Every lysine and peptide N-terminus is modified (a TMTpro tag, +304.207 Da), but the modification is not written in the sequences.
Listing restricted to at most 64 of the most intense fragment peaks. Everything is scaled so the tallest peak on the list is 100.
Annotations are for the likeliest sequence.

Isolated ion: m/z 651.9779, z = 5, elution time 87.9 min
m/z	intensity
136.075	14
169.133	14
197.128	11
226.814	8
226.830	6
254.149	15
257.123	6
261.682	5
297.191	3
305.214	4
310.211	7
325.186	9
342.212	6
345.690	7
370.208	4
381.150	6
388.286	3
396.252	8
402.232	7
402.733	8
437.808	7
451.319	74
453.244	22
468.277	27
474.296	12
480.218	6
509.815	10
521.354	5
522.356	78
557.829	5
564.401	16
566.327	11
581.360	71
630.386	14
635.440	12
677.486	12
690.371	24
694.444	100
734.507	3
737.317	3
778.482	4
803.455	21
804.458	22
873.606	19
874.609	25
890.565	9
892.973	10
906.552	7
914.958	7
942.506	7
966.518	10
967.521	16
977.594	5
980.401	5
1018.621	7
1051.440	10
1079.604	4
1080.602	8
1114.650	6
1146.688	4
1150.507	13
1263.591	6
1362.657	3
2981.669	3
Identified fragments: y1 at 451.32; y2 at 522.36; y2++ at 261.68; y3 at 635.44; y4 at 734.51; y6 at 906.55; y7 at 977.59; y8 at 1114.65; y8++ at 557.83; y14++ at 892.97; y15++ at 942.51; b1 at 468.28; b2 at 581.36; b3 at 694.44; b5 at 890.57; b7 at 1018.62; b8 at 1146.69; PV-CO internal at 169.13; PV internal at 197.13; PVG internal at 254.15; QQ internal at 257.12; IPV internal at 310.21; PVGA internal at 325.19; GAQL internal at 370.21; HAGD internal at 381.15; PVGAQ internal at 453.24; PVGAQL internal at 566.33; imm(Y) at 136.08; cleaved tag at 305.21
Rank 1: YLIPVGAQLLVADQQEVHAGDVIAK, almost certain, 99%
Chemical formula: C136[13C]14H245N33[15N]4O42; Explained intensity: 62%; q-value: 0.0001; Source protein: DNA-directed RNA polymerase subunit beta' (rpoC, Q6MJ10); Neutral mass: 3254.853 Da
Probable co-eluting peptide: GAEQIYIPVLIK (3+, m/z 651.41): y2 at 564.40; y3 at 677.49; b4 at 690.37; b5 at 803.46; y5 at 873.61; b6 at 966.52; b7 at 1079.60

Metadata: The sample comes from Bdellovibrio bacteriovorus HD100. The sample: strain: HD100 and K-12 MG1655; material: cell pellet; genotype: wild type; medium: Ca/HEPES buffer. The proteins underwent trypsin digestion. Note that the instrument was Orbitrap Fusion Lumos.